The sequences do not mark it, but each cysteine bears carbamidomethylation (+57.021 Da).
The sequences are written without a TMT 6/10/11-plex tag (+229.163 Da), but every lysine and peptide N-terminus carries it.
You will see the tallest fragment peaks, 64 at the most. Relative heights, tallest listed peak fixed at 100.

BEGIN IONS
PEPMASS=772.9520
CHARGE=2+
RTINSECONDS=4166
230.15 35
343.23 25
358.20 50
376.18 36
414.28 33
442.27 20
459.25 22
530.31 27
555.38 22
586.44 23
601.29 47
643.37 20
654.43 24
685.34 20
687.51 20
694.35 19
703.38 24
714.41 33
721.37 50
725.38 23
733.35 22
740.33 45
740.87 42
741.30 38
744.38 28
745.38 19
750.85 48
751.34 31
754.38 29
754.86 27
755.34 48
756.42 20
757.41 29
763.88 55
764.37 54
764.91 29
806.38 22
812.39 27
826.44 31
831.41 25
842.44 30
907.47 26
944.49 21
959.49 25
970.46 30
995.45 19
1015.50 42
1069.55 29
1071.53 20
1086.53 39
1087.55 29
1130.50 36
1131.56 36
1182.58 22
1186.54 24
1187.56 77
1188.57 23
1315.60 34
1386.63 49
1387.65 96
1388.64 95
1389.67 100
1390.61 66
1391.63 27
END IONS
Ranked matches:
1. QTAALQQVLSTR, high
Molecular formula: C63[13C]4H118N19[15N]O21 | Calculated mass: 1543.8885 Da | Precursor mass error: +0.6 ppm | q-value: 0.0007 | From protein: Mediator of RNA polymerase II transcription subunit 16 (MED16, Q9Y2X0) | Position in protein: 514-525 | Organism: Homo sapiens | Residues whose order the peaks leave open: S10-R12
Peak labels: {"343.23": "y6-H2O++", "358.20": "b1", "442.27": "b2-NH3", "459.25": "b2", "530.31": "b3", "601.29": "b4", "685.34": "y6-H2O", "703.38": "y6", "714.41": "b5", "763.88": "prec-H2O++", "831.41": "y7", "842.44": "b6", "944.49": "y8", "970.46": "b7", "1015.50": "y9", "1069.55": "b8", "1086.53": "y10", "1087.55": "y10 isotope", "1182.58": "b9", "1187.56": "y11", "1188.57": "y11 isotope"}

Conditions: The study's record names Homo sapiens and Bos taurus. Conditions of this sample: strain: HEK293T; material: cells. The sample was digested using trypsin. These are CID spectra acquired on Orbitrap Fusion Lumos. Fragment tolerance: 0.5 m/z.